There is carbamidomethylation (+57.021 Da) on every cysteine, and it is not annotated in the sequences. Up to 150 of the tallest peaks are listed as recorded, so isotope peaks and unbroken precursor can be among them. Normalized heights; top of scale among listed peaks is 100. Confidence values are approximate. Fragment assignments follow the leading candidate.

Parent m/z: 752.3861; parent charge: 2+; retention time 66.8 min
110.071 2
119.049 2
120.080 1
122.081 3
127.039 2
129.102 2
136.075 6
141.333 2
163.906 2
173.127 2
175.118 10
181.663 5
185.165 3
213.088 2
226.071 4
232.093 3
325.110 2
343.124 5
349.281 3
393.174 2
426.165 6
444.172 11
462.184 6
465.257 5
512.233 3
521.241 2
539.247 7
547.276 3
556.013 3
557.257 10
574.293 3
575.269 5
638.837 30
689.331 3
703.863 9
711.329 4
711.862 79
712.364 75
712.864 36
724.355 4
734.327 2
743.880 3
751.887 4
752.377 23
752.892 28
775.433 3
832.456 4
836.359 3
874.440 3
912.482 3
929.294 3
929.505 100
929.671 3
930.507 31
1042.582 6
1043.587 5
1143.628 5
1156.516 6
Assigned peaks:
175.118 → y1 +R
775.433 → y7
832.456 → y8 +G
929.505 → y9 +P
465.257 → y9^2
1042.582 → y10 +L
1143.628 → y11 +T
232.093 → b3 +SGS
462.184 → b5 +ET
575.269 → b6 +L
912.482 → y9-NH3
343.124 → b4-H2O
444.172 → b5-H2O
557.257 → b6-H2O
711.329 → b8-H2O
547.276 → a6
743.880 → p-NH3^2
930.507 → y9 13C
1043.587 → y10 13C
Peptide: SGSETLPGGTEVTLR (almost certain, 99%)
Chemical formula: C62H106N18O25
Precursor mass error: -0.0 ppm
Intensity explained: 37%
Cleavages seen: 7 of 14
From protein: Uncharacterized protein Rv3788 (Rv3788, P9WKW7)

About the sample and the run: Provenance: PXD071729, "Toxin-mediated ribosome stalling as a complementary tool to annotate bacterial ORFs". Taxonomy: Mycobacterium tuberculosis H37Rv. Protease used: trypsin. Instrument = Orbitrap Eclipse.